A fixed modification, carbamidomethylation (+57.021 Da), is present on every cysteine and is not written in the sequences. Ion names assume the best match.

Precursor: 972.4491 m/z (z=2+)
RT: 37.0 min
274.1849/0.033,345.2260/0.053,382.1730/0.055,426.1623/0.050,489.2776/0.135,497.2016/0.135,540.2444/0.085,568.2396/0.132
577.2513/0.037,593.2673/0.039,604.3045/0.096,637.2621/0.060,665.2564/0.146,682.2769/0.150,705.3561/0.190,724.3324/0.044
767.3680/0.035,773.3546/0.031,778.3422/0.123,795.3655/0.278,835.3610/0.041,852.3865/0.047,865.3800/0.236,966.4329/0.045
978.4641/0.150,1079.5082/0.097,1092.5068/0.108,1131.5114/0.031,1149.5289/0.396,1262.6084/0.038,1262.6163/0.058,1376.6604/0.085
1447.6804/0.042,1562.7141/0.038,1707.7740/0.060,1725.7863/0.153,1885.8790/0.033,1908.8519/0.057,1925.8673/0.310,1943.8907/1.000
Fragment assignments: 1943.8907 = parent; 1149.5289 = y11; 795.3655 = b7; 865.3800 = y8; 705.3561 = y7; 1725.7863 = y16; 978.4641 = y9; 682.2769 = b6; 665.2564 = b6-NH3; 489.2776 = y5; 497.2016 = b4; 568.2396 = b5; 778.3422 = b7-NH3; 1092.5068 = y10; 1079.5082 = b10; 604.3045 = y6; 1376.6604 = y13; 540.2444 = a5; 1707.7740 = y16-H2O; 1262.6163 = y12; 382.1730 = b3; 345.2260 = y3; 426.1623 = int(FYD); 852.3865 = b8; 966.4329 = b9; 1447.6804 = y14; 835.3610 = b8-NH3; 1562.7141 = y15; 767.3680 = a7; 274.1849 = y2; 773.3546 = y15-NH3++; 1131.5114 = y11-H2O
Proposed sequence: AFYDANLGNLCTDGSAVR
Confidence: high, 99%
Error: -0.3 ppm | Cleavages seen: 14 of 17 | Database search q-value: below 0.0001 | Protein: TonB-dependent receptor (CCNA_00615, A0A0H3C5V2) | Position in protein: 478-495 | Neutral mass: 1942.884 Da | Order not fixed by the main ion series: A1-F2, G14-S15, V17-R18

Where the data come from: Sample organism: Caulobacter vibrioides NA1000. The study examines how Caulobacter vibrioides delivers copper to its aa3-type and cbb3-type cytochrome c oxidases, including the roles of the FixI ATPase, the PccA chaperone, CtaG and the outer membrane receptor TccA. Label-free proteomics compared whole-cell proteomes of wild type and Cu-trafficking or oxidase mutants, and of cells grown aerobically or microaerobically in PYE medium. The sample: strain: NA1000; material: whole cells. The proteins underwent trypsin digestion. Spectrometer: timsTOF Pro.